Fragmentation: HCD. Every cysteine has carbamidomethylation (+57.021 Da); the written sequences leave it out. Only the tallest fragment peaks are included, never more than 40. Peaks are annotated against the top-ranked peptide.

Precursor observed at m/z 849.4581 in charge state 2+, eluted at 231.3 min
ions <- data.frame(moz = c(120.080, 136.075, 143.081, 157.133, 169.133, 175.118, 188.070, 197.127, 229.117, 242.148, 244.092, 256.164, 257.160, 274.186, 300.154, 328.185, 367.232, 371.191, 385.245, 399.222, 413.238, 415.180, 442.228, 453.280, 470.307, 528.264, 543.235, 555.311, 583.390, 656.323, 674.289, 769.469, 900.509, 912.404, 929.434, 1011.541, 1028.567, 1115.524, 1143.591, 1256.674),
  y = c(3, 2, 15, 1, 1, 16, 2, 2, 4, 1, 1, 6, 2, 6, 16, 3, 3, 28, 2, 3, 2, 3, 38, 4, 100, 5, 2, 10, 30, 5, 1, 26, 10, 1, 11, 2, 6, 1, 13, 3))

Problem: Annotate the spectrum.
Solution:
143.081 b1
169.133 internal-PV-CO
175.118 y1
197.127 internal-PV
229.117 internal-LD
244.092 internal-DQ
256.164 b2
257.160 y2-NH3
274.186 y2
300.154 internal-LDA
371.191 b3
413.238 internal-LDAI
415.180 internal-DAID
442.228 b4
453.280 y4-NH3
470.307 y4
528.264 internal-MWLP
555.311 b5
583.390 y5
769.469 y6
900.509 y7
912.404 b8-NH3
929.434 b8
1011.541 y8-NH3
1028.567 y8
1143.591 y9
1256.674 y10

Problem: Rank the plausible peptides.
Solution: [+43.0058]-VLDAIDQMWLPVVR [probable, 90%]

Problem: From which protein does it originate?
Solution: Probable phosphoglycerate mutase 4 (PGAM4, Q8N0Y7), residues 70 to 83 (shared; other genes: 1).

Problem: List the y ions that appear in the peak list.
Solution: y1, y2, y4, y5, y6, y7, y8, y9 and y10.

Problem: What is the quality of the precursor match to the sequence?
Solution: Theoretical m/z = 849.4558, thus error = +2.7 ppm.